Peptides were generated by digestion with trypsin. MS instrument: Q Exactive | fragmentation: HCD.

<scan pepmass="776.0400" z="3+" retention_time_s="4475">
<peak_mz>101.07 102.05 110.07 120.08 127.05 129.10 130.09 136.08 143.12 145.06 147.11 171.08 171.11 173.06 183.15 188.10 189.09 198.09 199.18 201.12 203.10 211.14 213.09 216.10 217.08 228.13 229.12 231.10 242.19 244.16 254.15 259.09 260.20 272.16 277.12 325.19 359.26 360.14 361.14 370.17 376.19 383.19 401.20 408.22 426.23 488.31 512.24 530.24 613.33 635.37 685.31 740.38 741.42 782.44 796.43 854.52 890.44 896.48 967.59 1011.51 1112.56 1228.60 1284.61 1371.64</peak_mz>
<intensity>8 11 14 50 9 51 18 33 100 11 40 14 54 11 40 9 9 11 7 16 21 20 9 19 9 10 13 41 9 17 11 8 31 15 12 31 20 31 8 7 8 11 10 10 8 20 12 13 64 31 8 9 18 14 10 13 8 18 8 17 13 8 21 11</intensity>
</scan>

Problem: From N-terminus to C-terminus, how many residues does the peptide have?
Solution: Residue count: 21.

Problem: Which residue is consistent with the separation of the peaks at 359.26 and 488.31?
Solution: Gap 129.05: glutamate (E), residue mass 129.04.

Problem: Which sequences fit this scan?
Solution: AVTEEPINTSGDTDNFFEVLK (confidence 0.99)

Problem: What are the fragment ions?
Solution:
- Imm-E, 102.05
- Imm-F, 120.08
- int SG-H2O, 127.05
- y1-H2O, 129.10
- y1-NH3, 130.09
- a2, 143.12
- int SG, 145.06
- y1, 147.11
- int TS-H2O, 171.08
- b2, 171.11
- int GD, 173.06
- int PI-CO, 183.15
- int NT-CO, 188.10
- int TS, 189.09
- int NT-H2O, 198.09
- int VT, 201.12
- int TE-CO, 203.10
- int PI, 211.14
- int TE-H2O, 213.09
- int NT, 216.10
- int DT, 217.08
- int IN, 228.13
- int EV, 229.12
- int TE, 231.10
- y2-H2O, 242.19
- a3, 244.16
- b3-H2O, 254.15
- int EE, 259.09
- y2, 260.20
- b3, 272.16
- int FE, 277.12
- int PIN, 325.19
- y3, 359.26
- int TEE, 360.14
- int FEV, 376.19
- b4-H2O, 383.19
- b4, 401.20
- int PINT, 426.23
- y4, 488.31
- b5-H2O, 512.24
- b5, 530.24
- y5, 635.37
- b7, 740.38
- y6, 782.44
- y7, 896.48
- y8, 1011.51
- y9, 1112.56
- y11, 1284.61
- y12, 1371.64

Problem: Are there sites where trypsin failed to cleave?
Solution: Missed sites: 0.

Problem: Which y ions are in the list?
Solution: y1, y2, y3, y4, y5, y6, y7, y8, y9, y11 and y12.